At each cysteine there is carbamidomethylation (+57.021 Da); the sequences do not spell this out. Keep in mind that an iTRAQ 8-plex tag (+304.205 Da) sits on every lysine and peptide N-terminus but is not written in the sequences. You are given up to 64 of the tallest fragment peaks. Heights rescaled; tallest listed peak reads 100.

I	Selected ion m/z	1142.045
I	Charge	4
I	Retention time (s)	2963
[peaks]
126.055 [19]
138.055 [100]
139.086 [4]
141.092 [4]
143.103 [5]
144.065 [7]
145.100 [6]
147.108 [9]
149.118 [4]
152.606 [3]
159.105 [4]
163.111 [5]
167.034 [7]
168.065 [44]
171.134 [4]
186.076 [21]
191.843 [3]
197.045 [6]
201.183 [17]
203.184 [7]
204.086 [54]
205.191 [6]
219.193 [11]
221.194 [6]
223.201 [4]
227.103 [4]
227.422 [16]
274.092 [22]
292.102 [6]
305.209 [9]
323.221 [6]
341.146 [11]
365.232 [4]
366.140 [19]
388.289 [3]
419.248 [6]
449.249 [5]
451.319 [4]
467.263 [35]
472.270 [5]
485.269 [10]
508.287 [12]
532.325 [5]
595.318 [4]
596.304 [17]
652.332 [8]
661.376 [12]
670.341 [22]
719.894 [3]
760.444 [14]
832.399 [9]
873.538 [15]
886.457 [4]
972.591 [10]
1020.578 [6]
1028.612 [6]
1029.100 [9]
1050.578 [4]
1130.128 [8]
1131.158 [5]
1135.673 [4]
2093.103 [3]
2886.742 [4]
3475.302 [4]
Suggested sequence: NLEVIVYQVENK, glycosylated (about 2508 Da of glycan, composition uncertain), taking the precursor as the M+1 isotope peak [probable]
Annotated peaks: 451.319 is y1; 419.248 is b1; 661.376 is b3; 760.444 is b4; 873.538 is b5; 972.591 is b6; 1135.673 is b7; 138.055 is oxonium HexNAc fragment; 144.065 is oxonium HexNAc fragment; 168.065 is oxonium HexNAc-2H2O; 186.076 is oxonium HexNAc-H2O; 204.086 is oxonium HexNAc; 366.140 is oxonium HexHexNAc; 1028.612 is Y0 2+; 1130.128 is Y1 2+; 305.209 is tag ion

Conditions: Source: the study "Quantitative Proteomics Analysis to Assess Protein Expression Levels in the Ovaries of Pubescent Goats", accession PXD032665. Sample: Capra hircus. Recorded for this sample: strain: Anhui white goat; material: ovary; itraq mix: prepubertal and pubertal ovaries. The digestion used trypsin. Spectrometer: Q Exactive HF.